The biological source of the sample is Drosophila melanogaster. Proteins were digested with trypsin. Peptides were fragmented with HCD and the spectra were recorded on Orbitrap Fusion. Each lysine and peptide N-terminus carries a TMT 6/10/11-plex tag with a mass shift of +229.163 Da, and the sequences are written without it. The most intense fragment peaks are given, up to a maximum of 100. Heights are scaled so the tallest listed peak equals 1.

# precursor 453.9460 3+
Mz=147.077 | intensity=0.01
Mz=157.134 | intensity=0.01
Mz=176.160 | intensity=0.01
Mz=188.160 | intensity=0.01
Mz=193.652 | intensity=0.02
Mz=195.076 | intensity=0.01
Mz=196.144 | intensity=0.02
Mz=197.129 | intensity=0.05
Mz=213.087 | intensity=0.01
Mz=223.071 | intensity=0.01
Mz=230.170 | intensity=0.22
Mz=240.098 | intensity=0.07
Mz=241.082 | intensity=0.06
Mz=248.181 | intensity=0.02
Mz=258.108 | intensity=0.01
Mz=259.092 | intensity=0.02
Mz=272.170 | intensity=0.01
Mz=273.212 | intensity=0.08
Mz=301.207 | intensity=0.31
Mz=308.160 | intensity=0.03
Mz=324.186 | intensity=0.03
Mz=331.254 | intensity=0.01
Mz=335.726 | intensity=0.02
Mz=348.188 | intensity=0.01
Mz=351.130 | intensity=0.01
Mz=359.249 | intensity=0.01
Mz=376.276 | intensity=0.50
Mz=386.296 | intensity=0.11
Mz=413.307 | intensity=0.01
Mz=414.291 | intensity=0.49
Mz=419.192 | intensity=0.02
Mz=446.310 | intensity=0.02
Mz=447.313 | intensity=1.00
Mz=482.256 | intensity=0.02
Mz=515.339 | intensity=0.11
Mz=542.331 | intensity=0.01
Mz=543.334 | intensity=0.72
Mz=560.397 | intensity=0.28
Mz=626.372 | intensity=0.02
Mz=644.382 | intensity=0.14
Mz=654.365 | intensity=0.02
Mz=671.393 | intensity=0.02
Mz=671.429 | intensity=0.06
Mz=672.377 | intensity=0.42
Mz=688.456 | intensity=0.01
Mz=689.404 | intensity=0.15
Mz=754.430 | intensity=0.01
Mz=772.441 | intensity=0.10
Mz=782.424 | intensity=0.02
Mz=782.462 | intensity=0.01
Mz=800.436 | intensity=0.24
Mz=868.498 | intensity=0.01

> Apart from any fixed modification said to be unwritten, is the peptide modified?
No, none.

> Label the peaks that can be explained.
* 376.276 = y(1) +K
* 447.313 = y(2) +A
* 560.397 = y(3) +L
* 688.456 = y(4) +Q
* 301.207 = b(1) +A
* 414.291 = b(2) +I
* 543.334 = b(3) +E
* 672.377 = b(4) +E
* 800.436 = b(5) +Q
* 359.249 = y(1)-NH3
* 671.429 = y(4)-NH3
* 654.365 = b(4)-H2O
* 782.424 = b(5)-H2O
* 273.212 = a(1)
* 386.296 = a(2)
* 515.339 = a(3)
* 644.382 = a(4)
* 772.441 = a(5)
* 240.098 = int EQ-H2O
* 241.082 = int EE-H2O
* 258.108 = int EQ
* 259.092 = int EE
* 230.170 = tag ion

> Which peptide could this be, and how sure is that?
AIEEQLAK (confidence 0.99)